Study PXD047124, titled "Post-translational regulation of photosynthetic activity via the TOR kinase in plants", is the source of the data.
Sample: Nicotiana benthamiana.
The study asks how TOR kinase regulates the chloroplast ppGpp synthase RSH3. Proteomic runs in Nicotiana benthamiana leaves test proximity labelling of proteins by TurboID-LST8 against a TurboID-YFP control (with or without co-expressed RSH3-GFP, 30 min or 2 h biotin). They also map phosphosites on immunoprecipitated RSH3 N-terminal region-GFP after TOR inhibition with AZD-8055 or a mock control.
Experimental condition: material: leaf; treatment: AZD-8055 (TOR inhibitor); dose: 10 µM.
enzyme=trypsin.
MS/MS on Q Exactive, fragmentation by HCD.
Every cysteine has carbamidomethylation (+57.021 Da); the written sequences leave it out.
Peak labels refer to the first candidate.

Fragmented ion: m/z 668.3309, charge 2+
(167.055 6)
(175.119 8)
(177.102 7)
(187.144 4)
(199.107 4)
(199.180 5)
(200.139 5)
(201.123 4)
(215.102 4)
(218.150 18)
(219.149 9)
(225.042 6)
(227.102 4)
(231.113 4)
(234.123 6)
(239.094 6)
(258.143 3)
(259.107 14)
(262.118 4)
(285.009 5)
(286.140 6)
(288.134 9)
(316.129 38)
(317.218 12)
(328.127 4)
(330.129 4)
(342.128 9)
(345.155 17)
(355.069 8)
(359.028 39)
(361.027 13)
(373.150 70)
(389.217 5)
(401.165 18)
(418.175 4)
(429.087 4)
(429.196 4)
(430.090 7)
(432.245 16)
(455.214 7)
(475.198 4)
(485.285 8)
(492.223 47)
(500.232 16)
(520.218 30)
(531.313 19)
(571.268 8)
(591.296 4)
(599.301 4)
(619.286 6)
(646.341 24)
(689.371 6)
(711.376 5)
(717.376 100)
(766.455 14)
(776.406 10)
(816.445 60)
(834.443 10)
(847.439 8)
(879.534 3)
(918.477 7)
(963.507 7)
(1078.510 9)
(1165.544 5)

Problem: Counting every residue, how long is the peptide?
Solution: 13 residues long.

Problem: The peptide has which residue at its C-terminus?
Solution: K (lysine).

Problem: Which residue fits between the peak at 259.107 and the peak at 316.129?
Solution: Here the gap is 57.022, a match for glycine (G) with its residue mass of 57.021.

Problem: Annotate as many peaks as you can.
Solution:
- 218.150: y2 +AK
- 317.218: y3 +V
- 432.245: y4 +D
- 531.313: y5 +V
- 646.341: y6 +D
- 717.376: y7 +A
- 816.445: y8 +V
- 963.507: y9 +F
- 259.107: b2 +[-17.0265]-QF
- 316.129: b3 +G
- 373.150: b4 +G
- 520.218: b5 +F
- 619.286: b6 +V
- 200.139: y2-H2O
- 201.123: y2-NH3
- 231.113: a2
- 288.134: a3
- 345.155: a4
- 492.223: a5
- 591.296: a6
- 215.102: internal-DV
- 262.118: internal-FGG
- 286.140: internal-VAD
- 330.129: internal-DVD
- 401.165: internal-ADVD
- 429.196: internal-DVDV

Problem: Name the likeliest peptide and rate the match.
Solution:
#1 [-17.0265]-QFGGFVADVDVAK | confident